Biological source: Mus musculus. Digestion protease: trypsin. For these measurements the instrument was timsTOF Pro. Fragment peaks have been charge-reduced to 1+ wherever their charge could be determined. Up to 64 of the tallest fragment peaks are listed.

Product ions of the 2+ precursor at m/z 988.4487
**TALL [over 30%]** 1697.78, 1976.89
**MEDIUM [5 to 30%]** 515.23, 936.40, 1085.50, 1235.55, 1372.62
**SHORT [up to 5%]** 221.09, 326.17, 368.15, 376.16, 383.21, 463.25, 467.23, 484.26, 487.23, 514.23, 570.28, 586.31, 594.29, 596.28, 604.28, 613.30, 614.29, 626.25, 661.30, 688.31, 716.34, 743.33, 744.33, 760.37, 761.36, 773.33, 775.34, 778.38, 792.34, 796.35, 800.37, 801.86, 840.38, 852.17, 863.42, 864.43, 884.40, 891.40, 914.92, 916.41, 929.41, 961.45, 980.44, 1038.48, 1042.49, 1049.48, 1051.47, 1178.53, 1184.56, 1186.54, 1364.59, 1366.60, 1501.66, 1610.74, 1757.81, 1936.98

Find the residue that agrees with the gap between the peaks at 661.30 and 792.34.
That is a gap of 131.04, so it matches methionine (M) (residue mass 131.04).

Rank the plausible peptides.
FMPVEGMVFC[Carbamidomethyl]SVEC[Carbamidomethyl]KR
Match confidence: very high, 99%
Competing matches: -

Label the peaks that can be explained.
y3: 463.25
y6: 778.38
y8: 1085.50
y9: 1184.56
y11: 1372.62
y12: 1501.66
y14: 1697.78
y15²⁺: 914.92
b5: 604.28
b6: 661.30
b7: 792.34
b8: 891.40
b9: 1038.48
y6-H2O: 760.37
y6-NH3: 761.36
y14-H2O²⁺: 840.38
b12-H2O: 1366.60
a8: 863.42
internal PVE: 326.17
internal PVEGMV: 613.30

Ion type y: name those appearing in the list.
y3, y6, y8, y9, y11, y12, y14 and y15.